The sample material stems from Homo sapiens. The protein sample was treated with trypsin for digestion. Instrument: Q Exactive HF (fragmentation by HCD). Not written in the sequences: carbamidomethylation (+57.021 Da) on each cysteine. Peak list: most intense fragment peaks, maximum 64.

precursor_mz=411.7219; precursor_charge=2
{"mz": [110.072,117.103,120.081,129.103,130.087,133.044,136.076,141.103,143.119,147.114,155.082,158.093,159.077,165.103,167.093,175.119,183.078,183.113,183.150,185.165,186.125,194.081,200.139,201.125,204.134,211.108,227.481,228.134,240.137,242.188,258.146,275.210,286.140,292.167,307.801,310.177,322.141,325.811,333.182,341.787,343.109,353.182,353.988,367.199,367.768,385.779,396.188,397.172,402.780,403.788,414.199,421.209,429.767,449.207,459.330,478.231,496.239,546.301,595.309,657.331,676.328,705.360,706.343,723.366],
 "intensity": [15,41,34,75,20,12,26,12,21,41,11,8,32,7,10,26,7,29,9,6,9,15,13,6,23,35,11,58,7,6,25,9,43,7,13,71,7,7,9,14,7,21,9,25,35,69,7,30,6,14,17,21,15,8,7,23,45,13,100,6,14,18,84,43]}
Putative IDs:
1) QVVSFDK - outside chance, 35%
2) VQVSFDK - outside chance, 30%
Peaks accounted for for the leading candidate:
y1 +K 147.11
y4 +SFD 496.24
y5 +V 595.31
b2 +QV 228.13
b6 676.33
y1-H2O 129.10
y1-NH3 130.09
y4-H2O 478.23
b2-NH3 211.11
b3-NH3 310.18
a2 200.14
immonium F 120.08